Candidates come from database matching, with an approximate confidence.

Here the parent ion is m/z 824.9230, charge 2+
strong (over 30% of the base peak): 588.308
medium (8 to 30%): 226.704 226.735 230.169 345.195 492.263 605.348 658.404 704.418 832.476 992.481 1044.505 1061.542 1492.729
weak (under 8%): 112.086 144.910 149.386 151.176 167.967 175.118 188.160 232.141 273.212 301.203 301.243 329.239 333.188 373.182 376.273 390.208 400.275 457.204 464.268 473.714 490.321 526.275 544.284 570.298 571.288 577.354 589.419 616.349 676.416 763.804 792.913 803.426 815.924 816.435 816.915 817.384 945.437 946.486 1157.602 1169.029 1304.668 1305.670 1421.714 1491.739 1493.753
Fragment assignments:
mz,ion
175.118,y1 +R
232.141,y2 +G
333.188,y3 +T
390.208,y4 +G
588.308,y6 +PT
817.384,y9 +GGD
945.437,y10 +Q
1044.505,y11 +V
1157.602,y12 +I
1304.668,y13 +F
345.195,b1 +(tmt)-D
492.263,b2 +F
605.348,b3 +I
704.418,b4 +V
832.476,b5 +Q
1061.542,b8 +GGD
373.182,y4-NH3
570.298,y6-H2O
571.288,y6-NH3
464.268,a2
577.354,a3
676.416,a4
815.924,parent-H2O²⁺
112.086,immonium R-NH3
230.169,intact tag
816.435,parent-H2O²⁺ M+1
1305.670,y13 M+1
Assignment: (tmt)-DFIVQGGDPTGTGR
Assignment confidence: confident
Precursor error: -6.4 ppm | Source protein: Peptidyl-prolyl cis-trans isomerase CYP18-2 (CYP18-2, Q9SIH1) | Location: 57-70 | Taxon: Arabidopsis thaliana | Residues whose order the peaks leave open: G6-D8, P9-T10

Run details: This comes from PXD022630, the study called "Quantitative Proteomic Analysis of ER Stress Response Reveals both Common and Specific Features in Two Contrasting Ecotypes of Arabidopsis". This sample is of Arabidopsis thaliana origin. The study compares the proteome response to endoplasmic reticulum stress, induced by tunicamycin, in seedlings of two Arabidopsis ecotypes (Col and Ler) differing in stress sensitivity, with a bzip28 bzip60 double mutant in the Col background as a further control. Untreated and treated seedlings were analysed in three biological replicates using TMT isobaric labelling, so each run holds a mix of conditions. Experimental condition: material: whole seedlings. Enzyme: trypsin. Instrument: Q Exactive; fragmentation: HCD.